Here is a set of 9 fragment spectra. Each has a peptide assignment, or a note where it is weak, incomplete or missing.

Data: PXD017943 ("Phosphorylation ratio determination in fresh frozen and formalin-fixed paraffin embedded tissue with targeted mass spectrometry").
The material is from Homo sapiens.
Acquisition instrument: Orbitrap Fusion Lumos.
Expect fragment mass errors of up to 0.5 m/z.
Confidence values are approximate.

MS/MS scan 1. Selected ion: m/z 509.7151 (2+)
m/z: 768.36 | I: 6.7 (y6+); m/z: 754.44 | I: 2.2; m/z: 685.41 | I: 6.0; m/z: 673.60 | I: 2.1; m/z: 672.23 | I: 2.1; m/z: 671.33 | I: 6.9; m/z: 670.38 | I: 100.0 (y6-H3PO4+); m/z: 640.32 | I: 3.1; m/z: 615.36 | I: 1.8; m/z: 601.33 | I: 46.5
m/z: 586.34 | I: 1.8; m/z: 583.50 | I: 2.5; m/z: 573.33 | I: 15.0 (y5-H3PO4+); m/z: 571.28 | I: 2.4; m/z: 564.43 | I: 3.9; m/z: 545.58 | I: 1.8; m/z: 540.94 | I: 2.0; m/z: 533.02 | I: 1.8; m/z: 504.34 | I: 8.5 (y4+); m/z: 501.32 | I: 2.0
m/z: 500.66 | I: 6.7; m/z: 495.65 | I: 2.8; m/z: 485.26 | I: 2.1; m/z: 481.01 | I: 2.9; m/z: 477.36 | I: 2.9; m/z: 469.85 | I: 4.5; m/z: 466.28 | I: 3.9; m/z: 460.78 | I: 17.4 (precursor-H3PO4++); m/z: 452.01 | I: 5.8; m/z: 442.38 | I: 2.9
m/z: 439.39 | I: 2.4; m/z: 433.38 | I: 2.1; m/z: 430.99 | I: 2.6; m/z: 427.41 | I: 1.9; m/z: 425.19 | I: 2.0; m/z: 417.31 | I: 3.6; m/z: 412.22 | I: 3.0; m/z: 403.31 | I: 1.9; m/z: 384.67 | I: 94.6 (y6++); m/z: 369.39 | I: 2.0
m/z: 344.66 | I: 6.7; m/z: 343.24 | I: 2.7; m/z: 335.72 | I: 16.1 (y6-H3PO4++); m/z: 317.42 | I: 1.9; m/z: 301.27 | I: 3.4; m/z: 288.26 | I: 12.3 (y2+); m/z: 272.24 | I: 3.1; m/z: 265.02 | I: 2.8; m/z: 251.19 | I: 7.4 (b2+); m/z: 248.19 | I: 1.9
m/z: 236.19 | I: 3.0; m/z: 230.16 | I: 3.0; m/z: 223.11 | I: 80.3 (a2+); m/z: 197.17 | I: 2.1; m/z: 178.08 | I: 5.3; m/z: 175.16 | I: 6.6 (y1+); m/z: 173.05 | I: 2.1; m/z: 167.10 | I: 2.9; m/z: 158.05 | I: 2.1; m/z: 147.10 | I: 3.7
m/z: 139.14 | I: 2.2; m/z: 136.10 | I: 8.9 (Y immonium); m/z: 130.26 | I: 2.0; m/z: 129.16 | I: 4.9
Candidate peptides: {"SYPS(+79.97)SELR": "high", "SYPSS(+79.97)ELR": "very low"}
Modified residues: phosphorylation on S4

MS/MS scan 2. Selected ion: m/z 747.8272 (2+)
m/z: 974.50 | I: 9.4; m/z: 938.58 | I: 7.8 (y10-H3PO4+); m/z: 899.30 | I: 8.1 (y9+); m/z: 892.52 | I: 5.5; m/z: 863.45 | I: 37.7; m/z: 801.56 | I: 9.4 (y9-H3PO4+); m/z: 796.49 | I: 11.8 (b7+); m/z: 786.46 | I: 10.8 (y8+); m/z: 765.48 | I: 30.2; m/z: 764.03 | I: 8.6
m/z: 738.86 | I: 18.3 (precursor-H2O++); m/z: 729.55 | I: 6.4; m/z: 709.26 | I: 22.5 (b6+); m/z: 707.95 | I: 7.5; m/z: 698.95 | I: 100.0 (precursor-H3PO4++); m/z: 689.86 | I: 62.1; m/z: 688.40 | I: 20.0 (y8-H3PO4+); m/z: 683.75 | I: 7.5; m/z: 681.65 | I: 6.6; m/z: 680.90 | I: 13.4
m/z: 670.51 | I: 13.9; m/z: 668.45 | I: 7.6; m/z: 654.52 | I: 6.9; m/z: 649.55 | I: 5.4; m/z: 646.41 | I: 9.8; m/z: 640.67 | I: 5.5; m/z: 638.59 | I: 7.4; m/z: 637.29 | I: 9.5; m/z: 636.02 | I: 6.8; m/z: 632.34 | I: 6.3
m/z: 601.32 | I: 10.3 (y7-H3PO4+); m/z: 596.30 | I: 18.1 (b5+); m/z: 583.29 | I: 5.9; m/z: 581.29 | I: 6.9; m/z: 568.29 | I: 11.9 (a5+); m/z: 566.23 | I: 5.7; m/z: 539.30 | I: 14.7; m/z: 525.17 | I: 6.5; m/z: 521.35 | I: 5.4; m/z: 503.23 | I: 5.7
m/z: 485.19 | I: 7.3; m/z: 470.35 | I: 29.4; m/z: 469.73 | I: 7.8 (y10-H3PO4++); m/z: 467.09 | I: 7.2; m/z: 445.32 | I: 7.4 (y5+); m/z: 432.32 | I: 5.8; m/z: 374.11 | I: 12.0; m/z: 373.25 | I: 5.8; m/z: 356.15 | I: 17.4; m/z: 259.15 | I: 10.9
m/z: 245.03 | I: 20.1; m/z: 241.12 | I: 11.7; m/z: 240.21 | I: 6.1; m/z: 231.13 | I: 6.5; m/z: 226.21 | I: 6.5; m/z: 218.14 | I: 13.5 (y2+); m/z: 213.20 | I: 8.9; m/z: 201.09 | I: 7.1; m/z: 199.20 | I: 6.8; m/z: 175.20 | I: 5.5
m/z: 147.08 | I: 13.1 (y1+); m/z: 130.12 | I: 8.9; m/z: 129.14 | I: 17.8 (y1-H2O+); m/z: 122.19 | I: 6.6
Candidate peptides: {"AEEEHLSSS(+79.97)GGLAK": "low", "AEEEHLSS(+79.97)SGGLAK": "low", "AEEEHLS(+79.97)SSGGLAK": "very low"}

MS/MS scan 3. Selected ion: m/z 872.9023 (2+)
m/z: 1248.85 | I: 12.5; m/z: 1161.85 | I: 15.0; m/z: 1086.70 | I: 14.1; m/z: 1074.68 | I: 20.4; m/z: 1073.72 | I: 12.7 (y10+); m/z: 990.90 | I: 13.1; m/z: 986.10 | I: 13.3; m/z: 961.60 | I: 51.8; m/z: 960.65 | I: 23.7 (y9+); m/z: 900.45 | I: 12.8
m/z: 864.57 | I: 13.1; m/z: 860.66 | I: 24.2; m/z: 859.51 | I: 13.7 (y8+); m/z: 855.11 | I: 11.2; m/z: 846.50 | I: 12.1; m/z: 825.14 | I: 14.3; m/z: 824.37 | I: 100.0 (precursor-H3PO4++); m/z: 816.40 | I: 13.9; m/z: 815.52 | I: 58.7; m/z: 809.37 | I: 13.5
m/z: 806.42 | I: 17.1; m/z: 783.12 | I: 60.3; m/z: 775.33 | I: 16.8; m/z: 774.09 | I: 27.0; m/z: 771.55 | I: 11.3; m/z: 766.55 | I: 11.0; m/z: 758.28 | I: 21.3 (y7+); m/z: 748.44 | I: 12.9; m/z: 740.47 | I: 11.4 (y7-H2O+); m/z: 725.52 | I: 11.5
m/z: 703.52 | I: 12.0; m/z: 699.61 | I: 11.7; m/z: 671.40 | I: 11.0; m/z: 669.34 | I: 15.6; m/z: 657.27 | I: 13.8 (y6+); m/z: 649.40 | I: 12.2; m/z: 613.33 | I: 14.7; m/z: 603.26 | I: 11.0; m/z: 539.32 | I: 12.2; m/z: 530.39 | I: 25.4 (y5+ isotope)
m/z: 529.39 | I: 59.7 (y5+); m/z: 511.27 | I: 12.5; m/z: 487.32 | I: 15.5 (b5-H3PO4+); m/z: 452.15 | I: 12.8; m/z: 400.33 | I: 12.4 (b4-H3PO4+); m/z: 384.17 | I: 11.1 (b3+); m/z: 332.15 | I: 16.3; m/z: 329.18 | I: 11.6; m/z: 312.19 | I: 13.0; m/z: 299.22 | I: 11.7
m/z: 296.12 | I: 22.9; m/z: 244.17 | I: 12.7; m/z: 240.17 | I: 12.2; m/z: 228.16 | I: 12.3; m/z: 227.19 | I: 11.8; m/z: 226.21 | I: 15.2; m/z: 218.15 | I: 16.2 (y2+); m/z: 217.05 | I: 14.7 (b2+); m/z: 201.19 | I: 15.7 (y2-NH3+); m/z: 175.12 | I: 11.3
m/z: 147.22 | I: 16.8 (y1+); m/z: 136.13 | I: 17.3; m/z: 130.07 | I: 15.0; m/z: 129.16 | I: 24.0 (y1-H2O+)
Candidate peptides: {"SES(+79.97)NSSITTTQPTIAK": "moderate", "S(+79.97)ESNSSITTTQPTIAK": "very low", "SESNS(+79.97)SITTTQPTIAK": "very low"}

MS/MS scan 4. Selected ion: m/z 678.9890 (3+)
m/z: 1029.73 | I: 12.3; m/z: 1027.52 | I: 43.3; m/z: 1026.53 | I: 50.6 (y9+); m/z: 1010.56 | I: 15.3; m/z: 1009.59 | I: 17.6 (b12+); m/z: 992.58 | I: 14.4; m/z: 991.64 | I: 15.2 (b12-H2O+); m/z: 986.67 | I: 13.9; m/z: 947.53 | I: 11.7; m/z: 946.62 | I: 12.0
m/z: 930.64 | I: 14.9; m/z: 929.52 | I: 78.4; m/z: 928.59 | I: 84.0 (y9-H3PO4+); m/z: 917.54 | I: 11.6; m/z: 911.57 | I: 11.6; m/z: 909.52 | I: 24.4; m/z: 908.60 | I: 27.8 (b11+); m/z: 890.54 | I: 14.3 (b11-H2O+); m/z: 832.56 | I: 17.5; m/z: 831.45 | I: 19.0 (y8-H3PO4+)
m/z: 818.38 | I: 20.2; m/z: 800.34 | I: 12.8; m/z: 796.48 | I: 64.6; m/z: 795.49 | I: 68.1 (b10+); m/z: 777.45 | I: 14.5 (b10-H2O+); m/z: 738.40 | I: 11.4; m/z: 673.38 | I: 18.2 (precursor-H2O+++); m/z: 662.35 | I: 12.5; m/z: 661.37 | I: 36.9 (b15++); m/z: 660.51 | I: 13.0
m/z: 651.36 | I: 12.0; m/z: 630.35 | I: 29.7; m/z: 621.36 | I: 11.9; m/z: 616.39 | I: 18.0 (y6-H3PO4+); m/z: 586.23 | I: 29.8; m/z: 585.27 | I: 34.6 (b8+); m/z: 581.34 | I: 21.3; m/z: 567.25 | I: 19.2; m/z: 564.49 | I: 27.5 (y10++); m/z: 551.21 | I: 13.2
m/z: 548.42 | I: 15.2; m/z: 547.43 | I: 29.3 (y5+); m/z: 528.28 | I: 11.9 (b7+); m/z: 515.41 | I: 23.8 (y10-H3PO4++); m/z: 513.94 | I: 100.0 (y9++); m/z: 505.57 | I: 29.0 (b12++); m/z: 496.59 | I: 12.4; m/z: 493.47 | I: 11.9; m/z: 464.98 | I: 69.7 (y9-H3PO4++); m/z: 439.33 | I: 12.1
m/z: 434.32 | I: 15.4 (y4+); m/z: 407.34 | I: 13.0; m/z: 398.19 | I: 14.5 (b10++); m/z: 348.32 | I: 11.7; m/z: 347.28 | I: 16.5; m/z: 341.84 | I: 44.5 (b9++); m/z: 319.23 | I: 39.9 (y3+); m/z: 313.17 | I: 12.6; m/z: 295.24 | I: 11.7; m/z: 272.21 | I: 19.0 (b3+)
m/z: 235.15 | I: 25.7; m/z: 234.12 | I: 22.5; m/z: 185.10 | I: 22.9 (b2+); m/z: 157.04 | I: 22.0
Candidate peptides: {"SPSGGAAGPLLTPSQS(+79.97)LDGSR": "high"}
Modified residues: phosphorylation on S16

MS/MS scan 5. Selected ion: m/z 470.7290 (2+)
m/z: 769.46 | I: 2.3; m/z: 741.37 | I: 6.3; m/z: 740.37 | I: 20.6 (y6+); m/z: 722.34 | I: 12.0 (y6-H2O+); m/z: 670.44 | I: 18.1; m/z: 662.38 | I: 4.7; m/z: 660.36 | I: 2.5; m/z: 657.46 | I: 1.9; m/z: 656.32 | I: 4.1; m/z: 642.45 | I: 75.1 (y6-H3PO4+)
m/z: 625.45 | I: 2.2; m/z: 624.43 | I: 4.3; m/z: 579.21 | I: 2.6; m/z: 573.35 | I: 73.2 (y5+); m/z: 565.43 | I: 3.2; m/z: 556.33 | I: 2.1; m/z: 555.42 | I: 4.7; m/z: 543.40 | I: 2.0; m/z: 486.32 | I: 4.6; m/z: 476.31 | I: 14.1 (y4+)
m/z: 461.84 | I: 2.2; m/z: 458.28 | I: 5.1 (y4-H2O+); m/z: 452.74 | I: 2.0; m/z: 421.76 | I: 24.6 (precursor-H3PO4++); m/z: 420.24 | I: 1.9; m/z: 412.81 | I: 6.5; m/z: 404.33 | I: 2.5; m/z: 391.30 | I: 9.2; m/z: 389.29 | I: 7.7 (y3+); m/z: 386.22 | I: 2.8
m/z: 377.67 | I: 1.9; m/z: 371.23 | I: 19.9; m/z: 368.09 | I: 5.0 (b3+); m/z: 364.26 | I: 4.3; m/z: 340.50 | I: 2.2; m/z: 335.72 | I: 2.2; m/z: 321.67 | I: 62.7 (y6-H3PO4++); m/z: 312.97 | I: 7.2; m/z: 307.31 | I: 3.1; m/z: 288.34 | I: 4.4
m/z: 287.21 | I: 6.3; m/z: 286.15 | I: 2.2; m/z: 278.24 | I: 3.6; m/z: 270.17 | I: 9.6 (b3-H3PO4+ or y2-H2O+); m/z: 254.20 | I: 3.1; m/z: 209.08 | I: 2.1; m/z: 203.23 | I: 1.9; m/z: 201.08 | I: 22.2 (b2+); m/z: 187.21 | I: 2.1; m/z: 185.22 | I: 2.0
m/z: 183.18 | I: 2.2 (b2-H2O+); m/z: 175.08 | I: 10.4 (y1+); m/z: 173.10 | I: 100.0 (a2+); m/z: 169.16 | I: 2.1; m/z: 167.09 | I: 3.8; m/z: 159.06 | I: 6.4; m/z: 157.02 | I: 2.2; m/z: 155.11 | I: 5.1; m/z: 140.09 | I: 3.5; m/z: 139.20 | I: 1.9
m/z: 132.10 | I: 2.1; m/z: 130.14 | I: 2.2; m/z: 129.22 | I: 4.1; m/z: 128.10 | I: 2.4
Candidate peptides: {"TVS(+79.97)PSTIR": "very high"}
Modified residues: phosphorylation on S3

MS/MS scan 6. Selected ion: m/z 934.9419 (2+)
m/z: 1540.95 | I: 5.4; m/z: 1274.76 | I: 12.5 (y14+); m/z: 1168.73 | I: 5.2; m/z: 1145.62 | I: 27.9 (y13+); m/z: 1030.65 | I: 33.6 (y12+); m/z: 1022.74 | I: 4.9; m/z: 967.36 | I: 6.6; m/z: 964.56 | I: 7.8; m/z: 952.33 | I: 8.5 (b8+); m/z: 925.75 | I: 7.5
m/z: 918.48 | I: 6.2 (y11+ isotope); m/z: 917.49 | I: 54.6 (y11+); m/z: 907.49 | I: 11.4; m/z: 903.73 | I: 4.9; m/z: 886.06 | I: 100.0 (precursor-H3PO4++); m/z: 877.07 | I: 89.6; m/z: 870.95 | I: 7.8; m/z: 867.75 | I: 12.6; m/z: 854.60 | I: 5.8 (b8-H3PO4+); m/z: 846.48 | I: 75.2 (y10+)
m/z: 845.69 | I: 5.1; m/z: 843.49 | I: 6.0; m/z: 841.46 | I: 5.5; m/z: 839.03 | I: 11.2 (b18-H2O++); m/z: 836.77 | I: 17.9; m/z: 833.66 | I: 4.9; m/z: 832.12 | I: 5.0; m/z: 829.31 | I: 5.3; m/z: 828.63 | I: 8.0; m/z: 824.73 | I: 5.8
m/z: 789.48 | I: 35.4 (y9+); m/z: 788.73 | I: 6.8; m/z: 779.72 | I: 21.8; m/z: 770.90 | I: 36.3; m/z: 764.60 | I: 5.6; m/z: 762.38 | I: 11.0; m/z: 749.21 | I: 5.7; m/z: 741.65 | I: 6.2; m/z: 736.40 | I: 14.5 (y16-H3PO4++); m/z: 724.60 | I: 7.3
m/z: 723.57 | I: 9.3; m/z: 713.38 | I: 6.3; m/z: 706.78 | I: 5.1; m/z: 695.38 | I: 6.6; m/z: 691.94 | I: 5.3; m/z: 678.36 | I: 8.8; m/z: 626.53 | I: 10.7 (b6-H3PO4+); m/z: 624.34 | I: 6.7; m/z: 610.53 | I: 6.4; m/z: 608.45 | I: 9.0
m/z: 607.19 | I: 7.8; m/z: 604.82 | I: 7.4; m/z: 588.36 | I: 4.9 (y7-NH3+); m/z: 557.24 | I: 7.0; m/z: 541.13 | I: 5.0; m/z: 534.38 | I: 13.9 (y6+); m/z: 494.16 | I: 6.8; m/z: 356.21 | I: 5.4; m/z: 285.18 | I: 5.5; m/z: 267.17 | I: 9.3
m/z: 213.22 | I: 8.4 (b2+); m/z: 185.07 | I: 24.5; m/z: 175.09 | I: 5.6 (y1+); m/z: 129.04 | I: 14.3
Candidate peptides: {"LVSS(+79.97)KEDLAGPSAGSGSAR": "moderate", "LVS(+79.97)SKEDLAGPSAGSGSAR": "very low"}

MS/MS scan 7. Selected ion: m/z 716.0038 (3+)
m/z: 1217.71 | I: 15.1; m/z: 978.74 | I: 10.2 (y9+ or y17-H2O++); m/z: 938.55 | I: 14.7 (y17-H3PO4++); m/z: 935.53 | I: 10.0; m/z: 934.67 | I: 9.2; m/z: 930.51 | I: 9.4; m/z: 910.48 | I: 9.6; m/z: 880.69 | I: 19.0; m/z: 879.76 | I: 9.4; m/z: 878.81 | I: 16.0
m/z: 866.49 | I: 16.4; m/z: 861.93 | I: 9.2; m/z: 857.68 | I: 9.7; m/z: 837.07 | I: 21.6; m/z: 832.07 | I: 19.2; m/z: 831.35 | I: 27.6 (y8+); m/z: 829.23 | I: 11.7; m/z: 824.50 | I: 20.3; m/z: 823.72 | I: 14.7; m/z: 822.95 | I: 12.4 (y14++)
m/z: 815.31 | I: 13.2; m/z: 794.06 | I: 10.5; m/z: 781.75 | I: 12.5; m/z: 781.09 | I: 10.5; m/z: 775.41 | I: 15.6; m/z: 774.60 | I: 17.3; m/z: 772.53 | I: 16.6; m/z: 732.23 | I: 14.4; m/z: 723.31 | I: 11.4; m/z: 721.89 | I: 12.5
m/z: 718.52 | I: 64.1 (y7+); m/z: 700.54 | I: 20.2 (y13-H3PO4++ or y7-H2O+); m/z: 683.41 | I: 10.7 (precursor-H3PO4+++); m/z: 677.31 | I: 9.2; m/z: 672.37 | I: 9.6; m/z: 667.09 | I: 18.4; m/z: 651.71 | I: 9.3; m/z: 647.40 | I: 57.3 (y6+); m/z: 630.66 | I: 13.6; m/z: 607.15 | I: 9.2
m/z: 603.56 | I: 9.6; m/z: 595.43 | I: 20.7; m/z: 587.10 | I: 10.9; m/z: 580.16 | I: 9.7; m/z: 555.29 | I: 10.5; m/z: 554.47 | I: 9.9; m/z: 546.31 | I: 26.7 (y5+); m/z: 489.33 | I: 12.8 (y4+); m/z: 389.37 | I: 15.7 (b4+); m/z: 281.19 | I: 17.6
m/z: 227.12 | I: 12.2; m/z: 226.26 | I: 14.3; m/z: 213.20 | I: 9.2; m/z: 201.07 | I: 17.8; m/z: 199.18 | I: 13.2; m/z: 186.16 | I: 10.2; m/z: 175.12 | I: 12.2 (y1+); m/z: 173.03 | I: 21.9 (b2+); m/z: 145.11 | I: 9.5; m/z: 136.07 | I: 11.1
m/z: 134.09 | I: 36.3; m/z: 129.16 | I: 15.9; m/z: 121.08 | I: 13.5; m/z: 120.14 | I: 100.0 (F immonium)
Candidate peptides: {"ATSEIFHS(+79.97)QSFLATGSNLR": "low", "ATSEIFHSQS(+79.97)FLATGSNLR": "low", "ATS(+79.97)EIFHSQSFLATGSNLR": "very low"}

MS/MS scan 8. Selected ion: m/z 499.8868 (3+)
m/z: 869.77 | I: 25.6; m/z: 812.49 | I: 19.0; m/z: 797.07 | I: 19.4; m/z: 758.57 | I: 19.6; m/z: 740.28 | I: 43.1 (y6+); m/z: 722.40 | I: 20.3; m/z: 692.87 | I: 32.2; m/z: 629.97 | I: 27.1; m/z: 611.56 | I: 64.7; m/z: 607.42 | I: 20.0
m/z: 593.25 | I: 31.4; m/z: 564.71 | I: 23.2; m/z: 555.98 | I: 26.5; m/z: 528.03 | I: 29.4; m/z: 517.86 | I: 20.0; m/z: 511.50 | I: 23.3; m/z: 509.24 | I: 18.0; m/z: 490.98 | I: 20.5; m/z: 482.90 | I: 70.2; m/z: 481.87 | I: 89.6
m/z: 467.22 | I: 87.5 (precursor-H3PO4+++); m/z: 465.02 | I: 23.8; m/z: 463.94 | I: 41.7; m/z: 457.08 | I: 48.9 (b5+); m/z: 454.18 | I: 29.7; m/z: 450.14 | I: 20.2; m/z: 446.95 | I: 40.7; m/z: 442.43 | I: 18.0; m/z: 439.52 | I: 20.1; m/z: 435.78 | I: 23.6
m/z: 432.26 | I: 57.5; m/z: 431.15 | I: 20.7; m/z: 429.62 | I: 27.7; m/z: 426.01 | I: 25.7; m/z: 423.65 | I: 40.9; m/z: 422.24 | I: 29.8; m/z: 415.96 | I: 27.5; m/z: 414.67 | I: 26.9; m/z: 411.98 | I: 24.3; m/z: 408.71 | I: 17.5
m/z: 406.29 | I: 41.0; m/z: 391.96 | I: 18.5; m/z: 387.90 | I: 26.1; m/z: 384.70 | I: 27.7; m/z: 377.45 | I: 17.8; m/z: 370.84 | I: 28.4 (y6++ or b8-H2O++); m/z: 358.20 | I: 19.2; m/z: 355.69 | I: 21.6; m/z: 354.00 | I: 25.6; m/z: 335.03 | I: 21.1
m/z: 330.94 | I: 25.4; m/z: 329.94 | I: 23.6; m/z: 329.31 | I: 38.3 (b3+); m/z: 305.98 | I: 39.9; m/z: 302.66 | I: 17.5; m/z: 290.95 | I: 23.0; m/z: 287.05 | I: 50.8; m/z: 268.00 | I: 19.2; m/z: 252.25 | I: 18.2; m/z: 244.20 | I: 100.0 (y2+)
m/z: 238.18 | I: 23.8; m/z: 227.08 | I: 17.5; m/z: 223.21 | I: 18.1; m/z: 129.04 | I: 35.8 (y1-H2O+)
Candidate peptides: {"KAEGAATEEEGT(+79.97)PK": "very high"}
Modified residues: phosphorylation on T12

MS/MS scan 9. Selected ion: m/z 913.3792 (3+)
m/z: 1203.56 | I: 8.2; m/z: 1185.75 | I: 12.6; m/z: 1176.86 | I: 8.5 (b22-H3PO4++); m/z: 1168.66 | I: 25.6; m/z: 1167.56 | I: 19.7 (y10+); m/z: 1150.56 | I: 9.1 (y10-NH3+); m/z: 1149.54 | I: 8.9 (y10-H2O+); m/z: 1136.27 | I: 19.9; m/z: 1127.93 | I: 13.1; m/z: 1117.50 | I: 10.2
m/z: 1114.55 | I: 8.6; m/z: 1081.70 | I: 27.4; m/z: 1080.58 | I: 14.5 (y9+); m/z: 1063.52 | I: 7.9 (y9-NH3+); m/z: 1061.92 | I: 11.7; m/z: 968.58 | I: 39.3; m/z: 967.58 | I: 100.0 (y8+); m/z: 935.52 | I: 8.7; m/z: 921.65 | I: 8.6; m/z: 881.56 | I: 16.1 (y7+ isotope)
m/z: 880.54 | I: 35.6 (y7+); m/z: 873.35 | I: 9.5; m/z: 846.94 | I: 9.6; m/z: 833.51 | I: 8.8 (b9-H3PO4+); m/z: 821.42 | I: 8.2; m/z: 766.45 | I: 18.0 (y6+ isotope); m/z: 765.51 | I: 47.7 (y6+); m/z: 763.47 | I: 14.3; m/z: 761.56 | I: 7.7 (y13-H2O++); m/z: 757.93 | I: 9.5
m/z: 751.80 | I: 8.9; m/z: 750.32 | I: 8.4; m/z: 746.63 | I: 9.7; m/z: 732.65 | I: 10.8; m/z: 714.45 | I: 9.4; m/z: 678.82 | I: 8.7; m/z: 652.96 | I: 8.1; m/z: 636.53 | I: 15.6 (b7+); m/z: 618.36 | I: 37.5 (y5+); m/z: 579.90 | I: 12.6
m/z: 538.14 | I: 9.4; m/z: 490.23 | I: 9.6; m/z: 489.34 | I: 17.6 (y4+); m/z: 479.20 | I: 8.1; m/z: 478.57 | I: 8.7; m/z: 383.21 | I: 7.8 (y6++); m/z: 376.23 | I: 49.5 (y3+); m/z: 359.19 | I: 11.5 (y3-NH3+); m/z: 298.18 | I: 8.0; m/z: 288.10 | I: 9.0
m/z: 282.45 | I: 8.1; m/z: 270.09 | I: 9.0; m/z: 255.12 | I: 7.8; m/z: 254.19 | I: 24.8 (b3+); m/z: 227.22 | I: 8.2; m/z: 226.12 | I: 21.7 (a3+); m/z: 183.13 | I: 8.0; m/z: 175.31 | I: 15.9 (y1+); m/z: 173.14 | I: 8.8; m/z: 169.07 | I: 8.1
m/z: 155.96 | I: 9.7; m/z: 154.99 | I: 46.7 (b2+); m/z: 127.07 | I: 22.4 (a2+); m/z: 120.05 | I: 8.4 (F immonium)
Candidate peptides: {"GPVPGDLS(+79.97)QTS(+79.97)EDQSLSDFEISNR": "low", "GPVPGDLS(+79.97)QT(+79.97)SEDQSLSDFEISNR": "very low", "GPVPGDLSQT(+79.97)S(+79.97)EDQSLSDFEISNR": "very low"}